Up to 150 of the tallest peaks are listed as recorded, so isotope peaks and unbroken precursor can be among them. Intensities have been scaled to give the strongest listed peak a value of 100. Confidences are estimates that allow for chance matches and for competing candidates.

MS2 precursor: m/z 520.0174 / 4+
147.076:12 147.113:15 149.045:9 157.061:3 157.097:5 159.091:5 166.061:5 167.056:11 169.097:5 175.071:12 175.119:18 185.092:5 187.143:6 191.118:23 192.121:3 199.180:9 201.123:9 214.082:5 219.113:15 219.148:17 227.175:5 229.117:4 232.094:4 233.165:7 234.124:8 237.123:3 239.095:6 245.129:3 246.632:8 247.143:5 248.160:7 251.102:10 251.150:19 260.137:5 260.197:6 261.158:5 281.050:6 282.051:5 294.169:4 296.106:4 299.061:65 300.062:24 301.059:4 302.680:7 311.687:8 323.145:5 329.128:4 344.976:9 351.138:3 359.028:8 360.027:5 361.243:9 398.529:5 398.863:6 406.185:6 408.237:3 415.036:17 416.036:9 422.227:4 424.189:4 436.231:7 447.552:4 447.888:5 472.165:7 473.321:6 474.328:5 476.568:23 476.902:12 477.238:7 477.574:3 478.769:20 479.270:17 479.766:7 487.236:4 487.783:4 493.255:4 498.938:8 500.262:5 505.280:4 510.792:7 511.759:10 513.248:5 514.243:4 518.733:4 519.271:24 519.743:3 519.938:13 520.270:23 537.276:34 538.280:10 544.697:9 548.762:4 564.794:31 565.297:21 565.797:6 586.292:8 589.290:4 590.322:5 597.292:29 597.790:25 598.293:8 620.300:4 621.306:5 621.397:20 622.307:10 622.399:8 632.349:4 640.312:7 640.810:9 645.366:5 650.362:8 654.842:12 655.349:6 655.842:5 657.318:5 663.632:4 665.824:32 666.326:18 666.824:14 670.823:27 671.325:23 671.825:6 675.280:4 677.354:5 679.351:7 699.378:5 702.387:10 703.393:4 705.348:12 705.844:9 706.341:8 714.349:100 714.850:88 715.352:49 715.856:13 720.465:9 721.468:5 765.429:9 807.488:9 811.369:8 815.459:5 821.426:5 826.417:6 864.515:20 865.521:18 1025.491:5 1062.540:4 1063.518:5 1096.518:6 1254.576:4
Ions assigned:
y1 +R	175.119
y6^2	422.227
y7^2 +I	478.769
y9^2 +GD	564.794
y10^2 +D	622.307
y11^2 +S	665.824
y12^2 +P	714.349
y12^3	476.568
b2 +IH	251.150
b4 +GQ	436.231
b5 +T	537.276
b6 +I	650.362
y5-NH3	679.351
y6-NH3	826.417
y12-H2O^2	705.348
b5-H2O^2	260.137
b6-H2O	632.349
a4	408.237
int. HGQ	323.145
int. PSDGD	472.165
int. DIFT	477.238
y12^3 M+1	476.902
y7^2 M+1	479.270
b5 M+1	538.280
y9^2 M+1	565.297
y9^2 M+2	565.797
y11^2 M+1	666.326
y11^2 M+2	666.824
y12-H2O^2 M+1	705.844
y12-H2O^2 M+2	706.341
y12^2 M+1	714.850
y12^2 M+2	715.352
y12^2 M+3	715.856
Proposed peptides: {"IHGQTIPSDGDIFTYTRR": "99%"}
Formula: C91H141N27O29; Calculated monoisotopic mass: 2076.0389 Da; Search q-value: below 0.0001; Protein: Aldehyde dehydrogenase 1A1 (Aldh1a1, P24549); Protein positions: 140-157; Order taken from the database: I1-H2, G3-Q4, G10-D11, F13-R17

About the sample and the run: The biological source of the sample is Mus musculus. The sample: material: retina; genotype: Pde6b rd10 homozygous; health: retinitis pigmentosa model; time: postnatal day 38; setting: dark rearing to postnatal day 28, then cyclic light rearing for 9 days; sex: male. The proteins were cleaved with trypsin. Fragmentation: HCD; instrument: Q Exactive.